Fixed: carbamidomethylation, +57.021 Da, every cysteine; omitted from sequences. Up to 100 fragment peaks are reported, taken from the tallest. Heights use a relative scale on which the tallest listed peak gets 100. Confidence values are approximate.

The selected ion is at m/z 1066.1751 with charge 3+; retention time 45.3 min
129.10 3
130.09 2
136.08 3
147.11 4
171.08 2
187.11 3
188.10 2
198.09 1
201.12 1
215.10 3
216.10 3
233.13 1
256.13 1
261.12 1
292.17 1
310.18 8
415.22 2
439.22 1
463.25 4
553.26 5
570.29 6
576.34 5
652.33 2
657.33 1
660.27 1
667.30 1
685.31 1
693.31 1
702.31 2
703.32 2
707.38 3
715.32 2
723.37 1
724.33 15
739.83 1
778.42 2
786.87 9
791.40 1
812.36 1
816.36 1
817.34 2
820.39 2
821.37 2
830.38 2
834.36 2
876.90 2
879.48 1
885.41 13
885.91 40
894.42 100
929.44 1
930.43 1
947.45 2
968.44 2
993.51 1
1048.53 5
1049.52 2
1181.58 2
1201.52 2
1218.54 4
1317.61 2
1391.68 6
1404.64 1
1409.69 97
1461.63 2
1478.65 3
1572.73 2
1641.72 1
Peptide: DAEEWFHTKSAELN[+0.9840]KEVSTNTAMIQTSK
Assignment confidence: strong
Theoretical neutral mass: 3195.5030 Da; Precursor mass error: +0.1 ppm; Bonds covered: 8 of 27; Protein's organism: Homo sapiens; Neutral mass: 3195.503 Da
Peak labels:
| m/z | ion |
|---|---|
| 147.11 | y1 |
| 463.25 | y4 |
| 576.34 | y5 |
| 707.38 | y6 |
| 778.42 | y7 |
| 993.51 | y9 |
| 1181.58 | y11 |
| 1409.69 | y13 |
| 894.42 | b15 2+ |
| 129.10 | y1-H2O |
| 130.09 | y1-NH3 |
| 1391.68 | y13-H2O |
| 1641.72 | b14-H2O |
| 821.37 | b14-H2O 2+ |
| 885.41 | b15-H2O 2+ |
| 885.91 | b15-NH3 2+ |
| 187.11 | internal-VS |
| 188.10 | internal-TN-CO |
| 198.09 | internal-TN-H2O |
| 216.10 | internal-TN |

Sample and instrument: In terms of species, the sample is from Homo sapiens. Saliva proteomes were collected with cotton swabs from healthy donors at waking and after breakfast and tooth brushing. Single-run and basic reversed-phase fractionated measurements quantify human and bacterial proteins. The design supports comparing the waking state with the post-prandial state. Protease: trypsin. Fragmentation method: HCD.